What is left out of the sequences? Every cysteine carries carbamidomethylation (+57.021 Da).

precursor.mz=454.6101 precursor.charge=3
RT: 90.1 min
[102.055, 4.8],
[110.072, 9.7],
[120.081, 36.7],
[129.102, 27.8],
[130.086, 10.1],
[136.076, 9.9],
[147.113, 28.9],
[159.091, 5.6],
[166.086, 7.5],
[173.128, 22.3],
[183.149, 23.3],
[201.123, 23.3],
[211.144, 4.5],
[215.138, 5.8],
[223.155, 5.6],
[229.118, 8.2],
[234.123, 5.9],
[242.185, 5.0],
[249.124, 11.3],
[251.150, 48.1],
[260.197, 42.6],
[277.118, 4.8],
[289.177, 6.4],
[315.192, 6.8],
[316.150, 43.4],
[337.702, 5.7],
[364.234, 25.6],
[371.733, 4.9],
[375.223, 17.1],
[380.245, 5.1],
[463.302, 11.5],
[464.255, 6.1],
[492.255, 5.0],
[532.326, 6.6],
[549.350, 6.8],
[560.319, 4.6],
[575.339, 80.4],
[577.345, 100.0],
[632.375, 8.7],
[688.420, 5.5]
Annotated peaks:
ion	m/z
y1	147.113
y2	260.197
y3	375.223
y5	575.339
y6	688.420
b2	251.150
b3	364.234
b4	463.302
b5	577.345
b5^2	289.177
b6^2	337.702
y1-H2O	129.102
y1-NH3	130.086
y2-H2O	242.185
b5-NH3	560.319
a2	223.155
a5	549.350
internal-IS-CO	173.128
internal-PI-CO	183.149
internal-IS	201.123
internal-PI	211.144
internal-ID	229.118
internal-SID	316.150
immonium H	110.072
Putative peptide: LHIVNPISIDLK
How sure: 99%
Modifications: none; Elemental formula: C63H108N16O17; Theoretical neutral mass: 1360.8078 Da; Error: +0.5 ppm; Explained intensity: 81%; Cleavages seen: 9 of 11; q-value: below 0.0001; From protein: Tudor domain-containing protein (NEMVEDRAFT_v1g246510, A7SP53); Protein's organism: Nematostella vectensis; Precursor neutral mass: 1360.808 Da; Stretches of unproven order: L1-H2, S8-I9

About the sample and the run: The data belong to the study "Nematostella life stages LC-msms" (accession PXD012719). The origin of the sample is Nematostella vectensis. Enzyme used for proteolysis: trypsin. MS2 spectra: HCD, acquired on Q Exactive.